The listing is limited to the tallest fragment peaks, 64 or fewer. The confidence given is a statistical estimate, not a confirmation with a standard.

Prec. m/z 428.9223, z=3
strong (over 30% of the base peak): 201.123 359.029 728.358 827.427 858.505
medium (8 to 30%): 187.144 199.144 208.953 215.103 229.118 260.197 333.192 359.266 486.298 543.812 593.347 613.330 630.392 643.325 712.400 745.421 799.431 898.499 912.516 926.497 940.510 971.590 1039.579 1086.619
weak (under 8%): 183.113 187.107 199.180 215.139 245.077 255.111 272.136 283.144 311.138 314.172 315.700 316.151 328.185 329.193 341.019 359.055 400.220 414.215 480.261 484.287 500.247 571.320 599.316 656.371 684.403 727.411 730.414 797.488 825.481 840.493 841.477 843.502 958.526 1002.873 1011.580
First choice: VVDLLDRDVLK
Reliability: 99%
Modifications: none
Chemical formula: C57H101N15O18
Precursor mass error: +0.1 ppm
Bonds covered: 8 of 10
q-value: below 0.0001
Species: Chlorobaculum tepidum
Measured neutral mass: 1283.745 Da
Residues whose order the peaks leave open: R7-D8, L10-K11
Peak labels: 260.197 y2 +LK | 359.266 y3 +V | 630.392 y5 +RD | 315.700 y5^2 | 745.421 y6 +D | 858.505 y7 +L | 971.590 y8 +L | 486.298 y8^2 | 1086.619 y9 +D | 543.812 y9^2 | 593.347 y10^2 +V | 199.144 b2 +VV | 314.172 b3 +D | 926.497 b8 | 727.411 y6-H2O | 840.493 y7-H2O | 841.477 y7-NH3 | 898.499 a8 | 328.185 internal VDL | 484.287 internal RDVL | 500.247 internal LDRD

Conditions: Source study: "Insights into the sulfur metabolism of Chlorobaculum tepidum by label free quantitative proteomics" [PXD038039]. Organism(s): Chlorobaculum tepidum TLS. Recorded for this sample: material: whole cell lysate; time: 40 hours post incubation. Protease used: trypsin. Fragmentation by HCD.